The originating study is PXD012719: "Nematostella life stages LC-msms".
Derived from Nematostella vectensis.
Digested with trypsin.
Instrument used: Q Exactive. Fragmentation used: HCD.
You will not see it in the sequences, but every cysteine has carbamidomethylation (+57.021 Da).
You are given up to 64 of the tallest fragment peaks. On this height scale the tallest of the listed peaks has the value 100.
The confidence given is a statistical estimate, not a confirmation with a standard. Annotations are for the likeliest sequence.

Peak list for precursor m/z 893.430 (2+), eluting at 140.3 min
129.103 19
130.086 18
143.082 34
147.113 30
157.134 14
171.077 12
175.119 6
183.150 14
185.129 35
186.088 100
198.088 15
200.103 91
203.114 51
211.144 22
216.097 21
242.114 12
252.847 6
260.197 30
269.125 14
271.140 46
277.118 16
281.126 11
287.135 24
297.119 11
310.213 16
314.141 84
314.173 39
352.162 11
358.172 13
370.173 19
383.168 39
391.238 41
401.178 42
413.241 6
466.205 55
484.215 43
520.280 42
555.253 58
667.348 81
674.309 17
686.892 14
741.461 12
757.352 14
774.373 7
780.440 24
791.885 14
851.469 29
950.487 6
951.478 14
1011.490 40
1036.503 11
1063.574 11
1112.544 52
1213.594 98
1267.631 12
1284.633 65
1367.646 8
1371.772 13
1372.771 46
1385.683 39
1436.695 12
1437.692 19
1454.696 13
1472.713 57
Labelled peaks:
147.113: y1
260.197: y2
391.238: y3
520.280: y4
667.348: y5
780.440: y6
851.469: y7
1112.544: y9
1213.594: y10
1284.633: y11
1385.683: y12
1472.713: y13
186.088: b2
401.178: b4
674.309: b7
129.103: y1-18
130.086: y1-17
1454.696: y13-18
791.885: y14-18^2
297.119: b3-17
383.168: b4-18
484.215: b5-18
555.253: b6-18
757.352: b8-18
157.134: AI-28 internal
185.129: AI internal
198.088: QS-18 internal
200.103: AQ internal
216.097: QS internal
269.125: AQS-18 internal
277.118: FE internal
287.135: AQS internal
ID: [+43.0058]-AAQSTATTCAIFEMLK
How sure: 0.85
Competing matches: something unlisted 0.15
Bond coverage: 13 of 15; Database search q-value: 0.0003; Precursor neutral mass: 1784.845 Da